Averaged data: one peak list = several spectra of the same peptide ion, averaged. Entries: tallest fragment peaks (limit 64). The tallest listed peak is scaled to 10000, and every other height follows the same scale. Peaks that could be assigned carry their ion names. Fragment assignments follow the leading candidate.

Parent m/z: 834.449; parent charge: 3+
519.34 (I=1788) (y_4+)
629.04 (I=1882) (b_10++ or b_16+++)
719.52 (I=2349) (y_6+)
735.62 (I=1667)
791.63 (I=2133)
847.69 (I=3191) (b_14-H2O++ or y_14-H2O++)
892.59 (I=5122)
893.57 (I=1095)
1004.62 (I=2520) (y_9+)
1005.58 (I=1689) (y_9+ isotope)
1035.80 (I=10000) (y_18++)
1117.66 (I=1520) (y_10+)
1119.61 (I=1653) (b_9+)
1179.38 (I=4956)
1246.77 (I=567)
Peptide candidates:
  [+144.1021]-TADGDEGGK[+144.1021]HQLITATVNGGK[+144.1021], probability 90%
Elemental formula: C97[13C]9H177N30[15N]3O36 | Theoretical neutral mass: 2500.3247 Da | Explained intensity: 63% | Cleavages seen: 6 of 20

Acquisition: The analysed material came from Arabidopsis thaliana. Ion dissociation was performed by CID. Expect fragment mass errors of up to 0.5 m/z.